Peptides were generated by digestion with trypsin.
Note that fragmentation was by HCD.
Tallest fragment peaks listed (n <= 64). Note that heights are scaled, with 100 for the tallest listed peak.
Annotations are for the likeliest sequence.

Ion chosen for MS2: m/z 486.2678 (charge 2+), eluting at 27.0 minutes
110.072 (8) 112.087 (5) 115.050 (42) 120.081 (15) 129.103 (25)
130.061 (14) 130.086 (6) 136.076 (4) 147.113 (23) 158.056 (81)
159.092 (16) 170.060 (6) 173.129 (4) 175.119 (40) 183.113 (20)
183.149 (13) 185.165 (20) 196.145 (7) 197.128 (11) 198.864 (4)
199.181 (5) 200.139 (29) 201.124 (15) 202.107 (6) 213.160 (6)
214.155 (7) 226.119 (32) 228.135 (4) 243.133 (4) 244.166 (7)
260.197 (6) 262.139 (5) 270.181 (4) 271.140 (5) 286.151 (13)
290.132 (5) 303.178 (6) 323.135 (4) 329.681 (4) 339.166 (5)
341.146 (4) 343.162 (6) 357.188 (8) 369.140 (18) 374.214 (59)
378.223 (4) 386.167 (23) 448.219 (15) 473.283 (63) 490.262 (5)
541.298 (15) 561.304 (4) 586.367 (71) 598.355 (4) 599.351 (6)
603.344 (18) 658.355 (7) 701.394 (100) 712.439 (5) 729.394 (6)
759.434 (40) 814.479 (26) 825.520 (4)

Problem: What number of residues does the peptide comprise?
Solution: Residue count: 8.

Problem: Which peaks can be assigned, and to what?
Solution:
y6+	701.394
b1+	158.056
y5+	586.367
y4+	473.283
y3+	374.214
y1+	175.119
y7+	814.479
b3+	386.167
internal-LV-CO	185.165
b3-NH3+	369.140
a1+	130.061
y2-NH3+	286.151
y3-NH3+	357.188
internal-LV	213.160
y2+	303.178
b2+	271.140
imm(R-NH3)	112.087

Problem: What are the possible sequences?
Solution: [+43.0058]-NIDLVAQR [0.90]

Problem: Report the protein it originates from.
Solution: Vesicle-associated membrane protein 7 (Vamp7, P70280), residues 143 to 150.

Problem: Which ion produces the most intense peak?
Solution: m/z 701.394 represents y6+, namely the last 6 residues (DLVAQR), charge 1+.

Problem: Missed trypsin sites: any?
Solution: There are none.

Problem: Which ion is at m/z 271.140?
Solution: You are looking at b2+ at m/z 271.140, which corresponds to the first 2 residues (NI), charge 1+.